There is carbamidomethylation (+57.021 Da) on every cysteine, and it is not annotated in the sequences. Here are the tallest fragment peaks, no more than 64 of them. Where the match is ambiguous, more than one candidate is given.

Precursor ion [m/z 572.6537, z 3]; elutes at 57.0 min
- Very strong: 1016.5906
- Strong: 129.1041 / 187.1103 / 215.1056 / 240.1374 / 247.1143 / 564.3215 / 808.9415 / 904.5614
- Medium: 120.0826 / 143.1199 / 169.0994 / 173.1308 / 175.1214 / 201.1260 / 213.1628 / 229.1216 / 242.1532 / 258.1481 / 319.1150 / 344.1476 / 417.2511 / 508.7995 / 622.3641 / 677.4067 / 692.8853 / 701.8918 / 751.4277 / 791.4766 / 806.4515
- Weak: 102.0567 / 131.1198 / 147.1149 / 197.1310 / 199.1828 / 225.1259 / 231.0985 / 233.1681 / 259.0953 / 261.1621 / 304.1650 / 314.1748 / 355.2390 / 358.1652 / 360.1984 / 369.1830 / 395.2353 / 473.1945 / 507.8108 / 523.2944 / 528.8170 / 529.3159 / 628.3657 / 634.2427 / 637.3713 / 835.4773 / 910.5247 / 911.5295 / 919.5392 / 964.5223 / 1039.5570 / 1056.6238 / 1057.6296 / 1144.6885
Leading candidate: VDVEEKPLELFLER, probability 99%
Mods: none | Formula: C78H126N18O25 | Share of listed intensity explained: 58% | Protein's organism: Carnobacterium maltaromaticum | Observed mass: 1714.939 Da
Matched peaks: imm E at 102.0567, imm F at 120.0826, y1 at 175.1214, a2 at 187.1103, int(VE-CO) at 201.1260, b2 at 215.1056, int(VE) at 229.1216, int(EE-CO) at 231.0985, int(LF-CO) at 233.1681, int(EK-H2O) at 240.1374, int(EK) at 258.1481, int(EE) at 259.0953, int(LF) at 261.1621, y2 at 304.1650, b3 at 314.1748, int(DVE) at 344.1476, int(VEE) at 358.1652, y3 at 417.2511, int(DVEE) at 473.1945, y8²⁺ at 508.7995, y4 at 564.3215, y10-H2O²⁺ at 628.3657, y10²⁺ at 637.3713, y5 at 677.4067, y11-H2O²⁺ at 692.8853, y11²⁺ at 701.8918, y12²⁺ at 751.4277, y6 at 806.4515, y13²⁺ at 808.9415, y7 at 919.5392, y8 at 1016.5906, y9 at 1144.6885

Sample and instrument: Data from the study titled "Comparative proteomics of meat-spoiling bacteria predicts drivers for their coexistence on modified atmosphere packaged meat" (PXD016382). Sample conditions: material: bacterial cells; medium: meat simulation medium; time: exponential growth phase. Cleavage enzyme: trypsin. Tandem mass spectra were obtained on Q Exactive HF-X by means of HCD fragmentation.